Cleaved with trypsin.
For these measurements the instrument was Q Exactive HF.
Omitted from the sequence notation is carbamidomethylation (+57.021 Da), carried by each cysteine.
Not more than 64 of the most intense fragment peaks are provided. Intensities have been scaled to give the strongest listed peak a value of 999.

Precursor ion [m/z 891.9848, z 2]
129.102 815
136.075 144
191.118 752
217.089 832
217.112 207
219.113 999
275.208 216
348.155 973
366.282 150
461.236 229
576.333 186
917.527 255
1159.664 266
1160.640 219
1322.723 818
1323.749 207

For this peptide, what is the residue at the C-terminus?
Lysine, written K.

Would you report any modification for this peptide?
No, there is none to report.

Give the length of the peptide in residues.
15 residues.

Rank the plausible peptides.
- AFEIYNKDLLATEKK: confident, 99%

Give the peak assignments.
275.208 (y2), 576.333 (y5), 917.527 (y8), 1159.664 (y10), 1322.723 (y11), 219.113 (b2), 348.155 (b3), 461.236 (b4), 129.102 (y1-H2O), 191.118 (a2), 136.075 (imm. Y)